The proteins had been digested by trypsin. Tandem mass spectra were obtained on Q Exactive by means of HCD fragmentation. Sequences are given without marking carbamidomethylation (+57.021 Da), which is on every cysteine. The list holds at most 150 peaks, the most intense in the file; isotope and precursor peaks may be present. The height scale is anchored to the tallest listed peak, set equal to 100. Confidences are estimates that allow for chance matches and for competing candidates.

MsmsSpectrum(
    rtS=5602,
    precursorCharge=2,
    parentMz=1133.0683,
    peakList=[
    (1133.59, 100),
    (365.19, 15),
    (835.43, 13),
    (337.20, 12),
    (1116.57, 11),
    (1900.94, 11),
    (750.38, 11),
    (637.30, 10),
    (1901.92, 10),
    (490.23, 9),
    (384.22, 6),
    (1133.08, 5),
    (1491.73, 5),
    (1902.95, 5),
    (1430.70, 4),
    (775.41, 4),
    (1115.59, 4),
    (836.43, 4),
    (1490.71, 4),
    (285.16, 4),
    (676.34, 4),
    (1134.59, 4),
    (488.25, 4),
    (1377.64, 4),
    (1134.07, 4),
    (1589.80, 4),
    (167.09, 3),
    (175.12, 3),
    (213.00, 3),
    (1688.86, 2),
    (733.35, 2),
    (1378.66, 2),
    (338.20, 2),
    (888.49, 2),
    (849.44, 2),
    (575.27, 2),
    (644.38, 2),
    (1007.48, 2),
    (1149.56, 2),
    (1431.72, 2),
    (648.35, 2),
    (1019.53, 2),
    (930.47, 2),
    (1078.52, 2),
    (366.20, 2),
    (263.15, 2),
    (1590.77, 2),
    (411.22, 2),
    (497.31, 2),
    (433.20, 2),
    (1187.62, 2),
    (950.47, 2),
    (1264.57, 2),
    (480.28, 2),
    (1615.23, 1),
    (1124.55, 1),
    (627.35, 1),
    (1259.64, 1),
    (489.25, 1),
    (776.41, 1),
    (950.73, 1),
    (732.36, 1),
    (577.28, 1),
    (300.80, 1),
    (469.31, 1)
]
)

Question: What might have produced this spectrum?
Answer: {"VAGHPDVVINNAAGN(+0.98)FISPSER": 0.99}

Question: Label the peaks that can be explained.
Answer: 175.12 is y1; 337.20 is a4; 338.20 is a4 M+1; 365.19 is b4; 411.22 is internal-PDVV; 488.25 is y4; 489.25 is y4 M+1; 575.27 is y5; 648.35 is a7; 676.34 is b7; 775.41 is b8; 776.41 is b8 M+1; 835.43 is y7; 836.43 is y7 M+1; 888.49 is b9; 1007.48 is y9; 1078.52 is y10; 1116.57 is b11; 1124.55 is p-NH3++; 1149.56 is y11; 1187.62 is b12; 1377.64 is y13; 1430.70 is b15; 1431.72 is b15 M+1; 1490.71 is y14; 1589.80 is y15; 1688.86 is y16; 1900.94 is y18

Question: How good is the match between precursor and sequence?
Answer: The calculated m/z equals 1133.0666; accordingly, the error equals +1.5 ppm.